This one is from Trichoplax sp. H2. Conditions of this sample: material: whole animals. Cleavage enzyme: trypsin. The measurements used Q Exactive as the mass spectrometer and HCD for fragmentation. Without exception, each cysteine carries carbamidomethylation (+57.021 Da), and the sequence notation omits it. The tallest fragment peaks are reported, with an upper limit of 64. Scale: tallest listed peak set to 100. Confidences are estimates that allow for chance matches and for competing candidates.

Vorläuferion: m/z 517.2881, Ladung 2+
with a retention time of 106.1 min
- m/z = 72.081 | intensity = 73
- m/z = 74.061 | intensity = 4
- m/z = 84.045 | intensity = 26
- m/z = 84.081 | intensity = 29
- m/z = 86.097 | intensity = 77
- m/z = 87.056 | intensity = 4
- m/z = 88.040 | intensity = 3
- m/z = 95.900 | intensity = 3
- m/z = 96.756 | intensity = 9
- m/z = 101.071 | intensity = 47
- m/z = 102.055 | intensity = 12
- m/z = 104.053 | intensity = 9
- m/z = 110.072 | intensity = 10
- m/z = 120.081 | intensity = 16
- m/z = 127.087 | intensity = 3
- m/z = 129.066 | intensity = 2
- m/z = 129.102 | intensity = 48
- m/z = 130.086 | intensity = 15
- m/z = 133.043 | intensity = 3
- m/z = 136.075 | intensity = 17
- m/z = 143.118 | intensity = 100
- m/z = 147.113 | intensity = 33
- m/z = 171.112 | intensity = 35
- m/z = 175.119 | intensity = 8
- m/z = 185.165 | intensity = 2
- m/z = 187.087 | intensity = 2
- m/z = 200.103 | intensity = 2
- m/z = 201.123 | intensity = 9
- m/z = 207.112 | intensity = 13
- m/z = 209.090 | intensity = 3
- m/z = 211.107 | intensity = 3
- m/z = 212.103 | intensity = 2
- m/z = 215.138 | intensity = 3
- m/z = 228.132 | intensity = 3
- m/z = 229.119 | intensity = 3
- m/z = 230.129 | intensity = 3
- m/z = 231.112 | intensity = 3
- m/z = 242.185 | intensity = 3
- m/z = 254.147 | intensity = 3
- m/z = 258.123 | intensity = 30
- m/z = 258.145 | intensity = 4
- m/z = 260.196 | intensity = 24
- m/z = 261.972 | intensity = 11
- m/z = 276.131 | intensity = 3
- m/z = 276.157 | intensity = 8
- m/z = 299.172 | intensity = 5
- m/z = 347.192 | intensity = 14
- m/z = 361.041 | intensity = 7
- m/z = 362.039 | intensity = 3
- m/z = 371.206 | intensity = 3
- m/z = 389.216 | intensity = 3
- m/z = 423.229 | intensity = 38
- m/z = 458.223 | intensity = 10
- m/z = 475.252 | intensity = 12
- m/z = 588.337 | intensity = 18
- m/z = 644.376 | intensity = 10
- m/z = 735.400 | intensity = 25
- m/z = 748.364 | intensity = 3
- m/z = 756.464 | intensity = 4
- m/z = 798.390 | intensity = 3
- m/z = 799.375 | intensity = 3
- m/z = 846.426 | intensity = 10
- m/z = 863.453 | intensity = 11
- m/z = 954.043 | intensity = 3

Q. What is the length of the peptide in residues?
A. The peptide is 9 residues long.

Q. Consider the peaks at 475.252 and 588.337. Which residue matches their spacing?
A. The two peaks differ by 113.085; this matches leucine or isoleucine (L/I), residue mass 113.084.

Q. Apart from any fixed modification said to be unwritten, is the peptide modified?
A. Modifications to report: none.

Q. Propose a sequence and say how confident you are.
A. AVQFIQAEK [99%]

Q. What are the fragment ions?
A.
72.081  immonium V
84.045  immonium E-H2O
84.081  immonium K-NH3
86.097  immonium L/I
101.071  immonium Q
102.055  immonium E
120.081  immonium F
129.102  y1-H2O
130.086  y1-NH3
143.118  a2
147.113  y1
171.112  b2
200.103  internal QA
228.132  internal VQ
258.145  y2-H2O
276.157  y2
299.172  b3
347.192  y3
389.216  internal QFI
423.229  y7-H2O²⁺
458.223  y4-NH3
475.252  y4
588.337  y5
735.400  y6
846.426  y7-NH3
863.453  y7

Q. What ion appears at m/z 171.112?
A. m/z 171.112: b2, the first 2 residues (AV), charge 1+.

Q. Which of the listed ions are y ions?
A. y1, y2, y3, y4, y5, y6 and y7.